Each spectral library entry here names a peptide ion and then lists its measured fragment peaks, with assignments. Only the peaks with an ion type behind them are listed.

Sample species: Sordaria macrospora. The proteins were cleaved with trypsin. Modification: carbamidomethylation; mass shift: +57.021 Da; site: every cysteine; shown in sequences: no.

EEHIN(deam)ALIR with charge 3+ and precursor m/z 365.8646
(84.04, 104) = immonium E-H2O,(86.10, 892) = immonium L/I,
(102.06, 52) = a1,(110.07, 211) = immonium H,
(112.09, 19) = immonium R-NH3,(157.13, 67) = int. AL-CO,
(158.09, 55) = y1-NH3,(175.12, 490) = y1,
(185.13, 17) = int. AL,(199.18, 92) = int. LI-CO,
(201.15, 58) = y3 2+,(223.16, 34) = int. HI-CO,
(227.18, 23) = int. LI,(249.10, 57) = int. EH-H2O,
(251.15, 43) = int. HI,(267.11, 20) = int. EH,
(271.18, 113) = y2-NH3,(288.20, 999) = y2,
(294.18, 46) = y5 2+,(303.63, 85) = b5-H2O 2+,
(378.14, 565) = b3-H2O,(384.26, 46) = y3-NH3,
(396.15, 99) = b3,(401.29, 948) = y3,
(437.21, 17) = int. HIN(deam)A,(472.32, 305) = y4,
(491.22, 285) = b4-H2O,(509.24, 19) = b4,
(587.35, 107) = y5,(606.25, 597) = b5-H2O,
(677.29, 215) = b6-H2O,(678.28, 18) = b6-NH3,
(695.30, 21) = b6,(700.43, 21) = y6
Est. probability: 0.90
Lower-ranked matches: EHEIN(deam)ALIR (0.05)

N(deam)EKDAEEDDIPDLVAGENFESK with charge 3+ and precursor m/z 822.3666
(185.09, 42) = int. PD-CO,(187.07, 14) = int. DA,
(213.09, 463) = int. PD,(213.16, 11) = int. LV,
(217.08, 16) = a2,(234.14, 58) = y2,
(244.09, 10) = int. EN,(245.08, 16) = b2,
(262.12, 14) = int. NF,(326.17, 360) = int. DIP,
(342.09, 13) = int. EDD-H2O,(345.18, 37) = a3,
(360.10, 17) = int. EDD,(373.16, 14) = b3,
(425.24, 91) = int. PDLV,(470.19, 15) = b4-H2O,
(488.20, 56) = b4,(496.27, 19) = int. PDLVA,
(510.25, 50) = y4,(559.23, 39) = b5,
(607.27, 19) = y5-NH3,(624.30, 103) = y5,
(670.27, 15) = b6-H2O,(688.28, 89) = b6,
(753.34, 50) = y6,(792.35, 14) = y7-H2O,
(799.31, 10) = b7-H2O,(810.36, 589) = y7,
(817.32, 56) = b7,(863.38, 32) = y8-H2O,
(881.40, 999) = y8,(914.33, 20) = b8-H2O,
(932.34, 76) = b8,(980.47, 397) = y9,
(1029.36, 46) = b9-H2O,(1047.37, 641) = b9,
(1093.55, 153) = y10,(1132.46, 31) = a10,
(1142.45, 137) = b10-H2O,(1160.46, 528) = b10,
(1208.59, 111) = y11,(1305.62, 511) = y12,
(1372.54, 132) = b12
Est. probability: 0.99